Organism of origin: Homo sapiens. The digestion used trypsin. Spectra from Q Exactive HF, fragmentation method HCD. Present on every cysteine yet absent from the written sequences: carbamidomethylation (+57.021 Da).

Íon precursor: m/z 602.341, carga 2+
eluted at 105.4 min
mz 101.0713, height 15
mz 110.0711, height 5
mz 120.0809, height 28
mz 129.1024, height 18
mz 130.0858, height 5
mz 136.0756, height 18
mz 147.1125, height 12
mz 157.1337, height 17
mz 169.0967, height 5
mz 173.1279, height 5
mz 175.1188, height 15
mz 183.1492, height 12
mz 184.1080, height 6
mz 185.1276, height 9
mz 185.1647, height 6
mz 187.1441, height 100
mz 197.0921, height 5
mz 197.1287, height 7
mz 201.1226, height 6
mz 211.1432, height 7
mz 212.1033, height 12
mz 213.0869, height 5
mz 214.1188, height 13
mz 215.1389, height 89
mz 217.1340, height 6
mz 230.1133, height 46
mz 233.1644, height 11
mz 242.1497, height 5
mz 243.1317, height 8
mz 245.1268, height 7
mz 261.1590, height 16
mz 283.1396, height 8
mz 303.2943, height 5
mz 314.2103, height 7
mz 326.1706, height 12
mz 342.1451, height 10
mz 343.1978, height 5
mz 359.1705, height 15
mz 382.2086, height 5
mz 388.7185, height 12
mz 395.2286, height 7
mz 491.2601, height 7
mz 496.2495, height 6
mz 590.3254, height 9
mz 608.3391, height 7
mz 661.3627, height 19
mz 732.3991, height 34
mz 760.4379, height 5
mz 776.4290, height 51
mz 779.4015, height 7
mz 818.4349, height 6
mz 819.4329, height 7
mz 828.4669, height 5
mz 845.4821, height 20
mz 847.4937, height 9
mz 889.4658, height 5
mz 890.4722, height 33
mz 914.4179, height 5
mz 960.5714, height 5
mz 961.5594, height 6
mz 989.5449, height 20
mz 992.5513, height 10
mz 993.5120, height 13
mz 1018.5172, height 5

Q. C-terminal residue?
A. Lysine [K].

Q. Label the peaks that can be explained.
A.
147.1125: y1+ +K
395.2286: y3+ +TF
608.3391: y5+ +NV
776.4290: y7+ +PA
388.7185: y7++
890.4722: y8+ +N
989.5449: y9+ +V
215.1389: b2+ +TL
314.2103: b3+ +V
129.1024: y1-H2O+
130.0858: y1-NH3+
590.3254: y5-H2O+
661.3627: y6-H2O+
197.1287: b2-H2O+
187.1441: a2+
169.0967: internal PA
173.1279: internal VT-CO
201.1226: internal VT
214.1188: internal VN
283.1396: internal NPA
382.2086: internal VNPA
120.0809: Imm-F

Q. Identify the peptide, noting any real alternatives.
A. TLVNPANVTFK (very strong, 99%)
Likely interfering peptide: NPFLAAVTTNR/2 at m/z 602.33, with y1+ 175.1188, b2+ 212.1033, b3+ 359.1705, y4+ 491.2601, y7+ 732.3991, y8+ 845.4821, y9+ 992.5513